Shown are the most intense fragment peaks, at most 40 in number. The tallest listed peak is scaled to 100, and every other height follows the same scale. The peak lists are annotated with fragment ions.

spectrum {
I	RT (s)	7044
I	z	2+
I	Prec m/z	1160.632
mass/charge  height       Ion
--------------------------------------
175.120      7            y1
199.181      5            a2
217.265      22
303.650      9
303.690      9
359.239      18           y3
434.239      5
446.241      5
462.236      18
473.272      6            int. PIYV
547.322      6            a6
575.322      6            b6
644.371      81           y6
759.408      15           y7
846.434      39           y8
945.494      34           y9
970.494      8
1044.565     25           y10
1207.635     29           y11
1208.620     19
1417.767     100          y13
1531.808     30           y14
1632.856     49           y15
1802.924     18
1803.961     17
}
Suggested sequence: LIAGYGITNPIYVVSN[+0.9840]GIDLAR
Match confidence: very strong
Mods: deamidation on N16
Chemical formula: C106H170N26O32
Monoisotopic mass: 2319.2474 Da
Share of listed intensity explained: 78%
Cleavages seen: 12 of 21
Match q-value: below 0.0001
Protein match: Glycosyltransferase (IGS65_000790, A0AAX1K2N6)
Location: 119-140
Species: Streptococcus mutans

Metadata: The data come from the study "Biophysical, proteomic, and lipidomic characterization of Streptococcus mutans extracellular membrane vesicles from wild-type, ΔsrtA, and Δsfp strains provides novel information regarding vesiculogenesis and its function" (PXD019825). Derived from Streptococcus mutans serotype C. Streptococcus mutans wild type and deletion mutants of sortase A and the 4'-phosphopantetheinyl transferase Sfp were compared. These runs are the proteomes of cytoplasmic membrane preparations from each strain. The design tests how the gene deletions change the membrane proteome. The sample: material: cytoplasmic membrane; medium: Terleckyj defined medium; genotype: wild type. Proteolytic enzyme: trypsin. Data acquired on Q Exactive HF.